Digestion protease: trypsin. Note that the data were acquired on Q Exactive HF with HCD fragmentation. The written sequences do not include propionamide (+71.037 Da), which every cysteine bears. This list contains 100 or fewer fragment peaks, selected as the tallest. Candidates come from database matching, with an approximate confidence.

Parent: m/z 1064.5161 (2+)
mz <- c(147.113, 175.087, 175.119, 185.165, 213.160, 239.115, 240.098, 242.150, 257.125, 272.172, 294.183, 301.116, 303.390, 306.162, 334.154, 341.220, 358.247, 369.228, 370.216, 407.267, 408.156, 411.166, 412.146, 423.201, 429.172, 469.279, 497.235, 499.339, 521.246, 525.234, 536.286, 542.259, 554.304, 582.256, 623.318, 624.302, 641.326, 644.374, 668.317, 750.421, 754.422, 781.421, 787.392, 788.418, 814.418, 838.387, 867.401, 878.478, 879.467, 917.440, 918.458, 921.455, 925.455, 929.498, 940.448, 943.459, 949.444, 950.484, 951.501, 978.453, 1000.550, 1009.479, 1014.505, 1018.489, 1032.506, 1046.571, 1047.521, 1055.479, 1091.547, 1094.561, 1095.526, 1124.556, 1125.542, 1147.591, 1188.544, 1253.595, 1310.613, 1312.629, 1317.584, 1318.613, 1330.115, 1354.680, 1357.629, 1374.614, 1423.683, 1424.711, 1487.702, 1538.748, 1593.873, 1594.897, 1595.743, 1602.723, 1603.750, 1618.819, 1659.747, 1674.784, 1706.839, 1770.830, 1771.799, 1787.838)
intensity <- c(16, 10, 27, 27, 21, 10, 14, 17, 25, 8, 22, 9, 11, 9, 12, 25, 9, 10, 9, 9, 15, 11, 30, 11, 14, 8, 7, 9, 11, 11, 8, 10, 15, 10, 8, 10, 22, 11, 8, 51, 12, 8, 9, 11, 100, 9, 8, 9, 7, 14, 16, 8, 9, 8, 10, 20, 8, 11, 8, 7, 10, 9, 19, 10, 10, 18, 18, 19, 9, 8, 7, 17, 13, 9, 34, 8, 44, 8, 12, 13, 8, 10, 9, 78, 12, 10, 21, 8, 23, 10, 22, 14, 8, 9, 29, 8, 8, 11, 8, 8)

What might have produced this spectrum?
VLQQGDIGECAEPYM(ox)IFK, 99%

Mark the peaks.
- y1, 147.113
- a2, 185.165
- b2, 213.160
- y2, 294.183
- internal-QGD, 301.116
- b3, 341.220
- y3, 407.267
- internal-QQGD, 429.172
- b4, 469.279
- internal-PYM(ox)I, 521.246
- y4, 554.304
- b6-H2O, 623.318
- b6-NH3, 624.302
- b6, 641.326
- internal-PYM(ox)IF, 668.317
- y6-CH4SO, 750.421
- b7, 754.422
- y6, 814.418
- y7-CH4SO, 879.467
- y7-H2O, 925.455
- y7, 943.459
- y16-H2O++, 949.444
- y8, 1014.505
- y9-CH4SO, 1124.556
- y9, 1188.544
- y10-CH4SO, 1253.595
- y11-CH4SO, 1310.613
- y10, 1317.584
- y11, 1374.614
- y12, 1487.702
- y14-CH4SO, 1595.743
- y13, 1602.723
- y14, 1659.747

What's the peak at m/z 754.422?
For m/z 754.422, the assignment is b7: the first 7 residues (VLQQGDI), charge 1+.

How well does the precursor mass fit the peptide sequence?
The theoretical m/z is 1064.5081, which gives an error of +7.5 ppm.

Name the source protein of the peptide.
Dedicator of cytokinesis protein 7 (DOCK7, Q96N67), residues 349 to 366.